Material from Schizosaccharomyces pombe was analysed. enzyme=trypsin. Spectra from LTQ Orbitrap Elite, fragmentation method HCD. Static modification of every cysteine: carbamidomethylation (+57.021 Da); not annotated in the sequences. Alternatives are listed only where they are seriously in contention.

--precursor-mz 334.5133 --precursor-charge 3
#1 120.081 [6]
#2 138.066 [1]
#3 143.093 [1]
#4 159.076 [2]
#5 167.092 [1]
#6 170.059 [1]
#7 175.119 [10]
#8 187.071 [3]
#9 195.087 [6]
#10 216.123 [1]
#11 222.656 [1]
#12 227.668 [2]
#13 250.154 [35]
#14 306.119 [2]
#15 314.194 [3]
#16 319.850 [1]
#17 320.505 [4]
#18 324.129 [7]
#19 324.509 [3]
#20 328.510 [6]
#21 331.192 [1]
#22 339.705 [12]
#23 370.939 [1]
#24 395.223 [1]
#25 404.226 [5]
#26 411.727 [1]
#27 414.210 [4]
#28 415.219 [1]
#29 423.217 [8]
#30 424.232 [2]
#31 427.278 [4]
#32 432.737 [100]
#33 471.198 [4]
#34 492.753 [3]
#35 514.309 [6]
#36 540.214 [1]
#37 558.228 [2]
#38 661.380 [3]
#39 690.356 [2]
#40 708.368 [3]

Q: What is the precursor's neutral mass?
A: 1000.518 Da, calculated as (m/z − 1.00728) × 3.

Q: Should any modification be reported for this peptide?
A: No, there is none to report.

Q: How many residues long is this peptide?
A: Number of residues: 8.

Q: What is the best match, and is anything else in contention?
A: HGEFSLRR, probability 0.99

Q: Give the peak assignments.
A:
175.12  y(1)
222.66  y(3)(2+)
339.71  y(5)(2+)
404.23  y(6)(2+)
432.74  y(7)(2+)
195.09  b(2)
324.13  b(3)
471.20  b(4)
558.23  b(5)
414.21  b(7)(2+)
314.19  y(2)-NH3
427.28  y(3)-NH3
514.31  y(4)-NH3
661.38  y(5)-NH3
331.19  y(5)-NH3(2+)
395.22  y(6)-H2O(2+)
306.12  b(3)-H2O
540.21  b(5)-H2O
167.09  a(2)
328.51  precursor-H2O(3+)
159.08  GE-CO internal
187.07  GE internal
120.08  imm. F

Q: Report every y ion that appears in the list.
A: y1, y3, y5, y6 and y7.

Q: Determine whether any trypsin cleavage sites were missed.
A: The sequence shows 1: after R7.

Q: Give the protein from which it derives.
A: Elongator complex protein 1 (elp1, O59704), residues 291 to 298.